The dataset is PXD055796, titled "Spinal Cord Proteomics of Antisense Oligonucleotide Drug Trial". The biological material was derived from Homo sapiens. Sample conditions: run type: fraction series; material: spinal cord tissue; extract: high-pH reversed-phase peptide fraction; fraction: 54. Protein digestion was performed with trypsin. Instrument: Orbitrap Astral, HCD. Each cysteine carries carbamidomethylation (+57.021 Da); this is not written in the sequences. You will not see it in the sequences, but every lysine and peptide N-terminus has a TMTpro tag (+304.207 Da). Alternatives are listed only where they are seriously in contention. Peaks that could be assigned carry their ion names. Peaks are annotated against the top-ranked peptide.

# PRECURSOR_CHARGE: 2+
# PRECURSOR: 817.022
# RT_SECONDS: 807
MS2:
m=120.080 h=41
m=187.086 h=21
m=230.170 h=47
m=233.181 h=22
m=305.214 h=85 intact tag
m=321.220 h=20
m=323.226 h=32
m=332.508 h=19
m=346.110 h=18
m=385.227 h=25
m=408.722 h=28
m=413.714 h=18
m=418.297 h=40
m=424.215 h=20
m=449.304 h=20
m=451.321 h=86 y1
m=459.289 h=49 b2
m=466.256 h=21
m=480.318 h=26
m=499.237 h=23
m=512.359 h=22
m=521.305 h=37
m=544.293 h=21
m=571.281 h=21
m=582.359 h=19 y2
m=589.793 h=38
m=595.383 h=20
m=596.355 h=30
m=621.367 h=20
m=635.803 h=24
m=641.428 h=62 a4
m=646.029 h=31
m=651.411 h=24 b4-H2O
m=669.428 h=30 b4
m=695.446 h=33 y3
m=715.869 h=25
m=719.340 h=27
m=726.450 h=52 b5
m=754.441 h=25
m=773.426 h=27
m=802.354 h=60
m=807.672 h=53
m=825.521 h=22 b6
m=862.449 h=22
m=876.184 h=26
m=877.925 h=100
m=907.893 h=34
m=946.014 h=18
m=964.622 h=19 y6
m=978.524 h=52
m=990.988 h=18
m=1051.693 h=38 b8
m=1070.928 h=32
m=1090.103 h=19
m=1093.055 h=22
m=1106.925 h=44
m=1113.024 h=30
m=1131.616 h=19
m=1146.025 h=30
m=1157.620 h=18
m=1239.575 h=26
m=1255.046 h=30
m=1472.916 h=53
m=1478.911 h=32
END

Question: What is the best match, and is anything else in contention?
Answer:
1. PGPIGVLLMK 99%

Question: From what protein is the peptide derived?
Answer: Tight junction protein 2 (TJP2, Q9UDY2), residues 303 to 312.

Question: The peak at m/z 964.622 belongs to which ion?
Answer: Peak m/z 964.622 -> y6: the last 6 residues (GVLLMK), charge 1+.

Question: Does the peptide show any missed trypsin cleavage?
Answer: Count: 0.

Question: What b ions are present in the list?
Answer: b2, b4, b5, b6 and b8.